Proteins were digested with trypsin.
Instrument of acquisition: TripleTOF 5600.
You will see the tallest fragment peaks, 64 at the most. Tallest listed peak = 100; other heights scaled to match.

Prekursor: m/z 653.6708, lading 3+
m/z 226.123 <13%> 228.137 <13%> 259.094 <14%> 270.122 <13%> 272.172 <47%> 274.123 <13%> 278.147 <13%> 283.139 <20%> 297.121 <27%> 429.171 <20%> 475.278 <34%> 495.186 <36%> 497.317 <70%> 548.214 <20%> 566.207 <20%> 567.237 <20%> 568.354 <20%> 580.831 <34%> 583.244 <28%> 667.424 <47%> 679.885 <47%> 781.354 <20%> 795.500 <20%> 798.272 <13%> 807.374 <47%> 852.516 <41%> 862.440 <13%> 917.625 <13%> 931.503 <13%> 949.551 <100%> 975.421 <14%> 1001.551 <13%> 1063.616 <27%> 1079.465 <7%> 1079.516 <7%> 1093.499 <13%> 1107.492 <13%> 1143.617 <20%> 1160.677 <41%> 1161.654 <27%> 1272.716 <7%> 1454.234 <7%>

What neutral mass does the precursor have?
It comes to 1957.991 Da, via (m/z − 1.00728) × 3.

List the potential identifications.
QGQDTAPTPNPGQVAPKPR
Confidence: 99%

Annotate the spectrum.
272.17 y(2)
497.32 y(4)
568.35 y(5)
667.42 y(6)
852.52 y(8)
949.55 y(9)
475.28 y(9)++
1063.62 y(10)
580.83 y(11)++
679.89 y(13)++
429.17 b(4)
1107.49 b(11)
1143.62 y(11)-NH3
297.12 b(3)-NH3
583.24 b(6)-H2O
781.35 b(8)-H2O
283.14 int. PGQ